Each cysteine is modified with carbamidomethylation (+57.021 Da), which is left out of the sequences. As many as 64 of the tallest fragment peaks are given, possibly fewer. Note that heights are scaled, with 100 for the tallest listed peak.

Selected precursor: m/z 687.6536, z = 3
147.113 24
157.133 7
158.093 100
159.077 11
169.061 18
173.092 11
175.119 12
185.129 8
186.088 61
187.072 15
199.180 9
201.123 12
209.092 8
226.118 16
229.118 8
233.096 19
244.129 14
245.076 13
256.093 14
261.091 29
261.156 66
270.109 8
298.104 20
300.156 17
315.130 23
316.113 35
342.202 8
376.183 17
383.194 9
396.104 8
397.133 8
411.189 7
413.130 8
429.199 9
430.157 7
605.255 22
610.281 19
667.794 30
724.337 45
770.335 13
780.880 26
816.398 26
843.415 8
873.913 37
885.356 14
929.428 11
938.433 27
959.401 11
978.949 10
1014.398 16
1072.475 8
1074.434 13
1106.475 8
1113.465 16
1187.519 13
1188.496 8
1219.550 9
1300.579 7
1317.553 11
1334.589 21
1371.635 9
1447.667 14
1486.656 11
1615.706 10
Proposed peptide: NAEDALLDITREDGGDDNK
Match confidence: confident
Also possible: none in contention
Chemical formula: C82H133N25O37
Monoisotopic mass: 2059.9294 Da
Error: +4.6 ppm
Matched intensity: 71%
Bond coverage: 12 of 18
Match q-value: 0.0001
Protein: Nuclear anchorage protein 1 (anc-1, Q9N4M4)
Protein's organism: Caenorhabditis elegans
Residues the ladder does not order: N1-A2, T10-D13, G14-D16
Ions assigned: 147.11 y1 | 157.13 int AL-CO | 158.09 a2 | 159.08 int DA-CO | 169.06 b2-NH3 | 185.13 int AL | 186.09 b2 | 187.07 int DA | 201.12 int LD-CO | 229.12 int LD | 244.13 y2-NH3 | 245.08 int ED | 261.16 y2 | 298.10 b3-NH3 | 300.16 int DAL | 315.13 b3 | 316.11 int AED | 342.20 int LLD | 376.18 y3 | 413.13 b4-NH3 | 429.20 int EDAL | 430.16 b4 | 605.26 y6 | 610.28 y11++ | 667.79 y12++ | 724.34 y13++ | 780.88 y14++ | 816.40 y15++ | 873.91 y16++ | 929.43 y17-H2O++ | 938.43 y17++ | 1106.48 y10 | 1219.55 y11 | 1317.55 y12-NH3 | 1334.59 y12 | 1447.67 y13

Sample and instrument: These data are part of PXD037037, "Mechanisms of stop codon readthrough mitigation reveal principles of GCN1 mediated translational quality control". Species listed for the study: Caenorhabditis elegans and Homo sapiens. The proteins underwent trypsin digestion. Instrument = Q Exactive HF; fragmentation = HCD.